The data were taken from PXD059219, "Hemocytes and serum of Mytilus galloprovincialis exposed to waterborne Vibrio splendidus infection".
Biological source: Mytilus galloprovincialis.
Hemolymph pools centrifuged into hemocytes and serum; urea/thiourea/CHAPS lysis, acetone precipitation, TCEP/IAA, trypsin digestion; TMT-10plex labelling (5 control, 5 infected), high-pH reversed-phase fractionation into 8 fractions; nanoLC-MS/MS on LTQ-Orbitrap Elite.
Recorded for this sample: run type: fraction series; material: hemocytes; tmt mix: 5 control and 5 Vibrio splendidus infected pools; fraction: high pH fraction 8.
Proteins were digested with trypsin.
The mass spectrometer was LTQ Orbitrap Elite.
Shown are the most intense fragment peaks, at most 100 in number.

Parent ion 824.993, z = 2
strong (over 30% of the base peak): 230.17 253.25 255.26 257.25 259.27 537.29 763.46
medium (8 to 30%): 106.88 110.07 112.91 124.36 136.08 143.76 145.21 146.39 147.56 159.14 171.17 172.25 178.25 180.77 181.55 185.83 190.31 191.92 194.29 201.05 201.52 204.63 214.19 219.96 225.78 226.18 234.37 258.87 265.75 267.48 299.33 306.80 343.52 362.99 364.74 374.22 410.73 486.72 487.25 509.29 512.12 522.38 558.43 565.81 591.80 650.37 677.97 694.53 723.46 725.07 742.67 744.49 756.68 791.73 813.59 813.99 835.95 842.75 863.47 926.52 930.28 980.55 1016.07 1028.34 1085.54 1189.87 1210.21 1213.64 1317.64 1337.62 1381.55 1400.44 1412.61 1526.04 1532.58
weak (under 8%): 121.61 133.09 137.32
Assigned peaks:
723.46 y4
374.22 b2
537.29 b3
650.37 b4
763.46 b5
926.52 b6
509.29 a3
136.08 immonium Y
230.17 whole tag
Leading candidate: [TMT6plex]-GSYIIYIYAK[TMT6plex]
Probability correct: 0.90
Mods: a TMT 6/10/11-plex tag on the N-terminus and a TMT 6/10/11-plex tag on K10
Elemental formula: C75[13C]8H127N13[15N]2O19
Theoretical neutral mass: 1647.9642 Da
Bond coverage: 5 of 9
Source protein: Transglutaminase-like domain-containing protein (MGAL_10B086807, A0A8B6H439)
Organism: Mytilus galloprovincialis
Observed mass: 1647.971 Da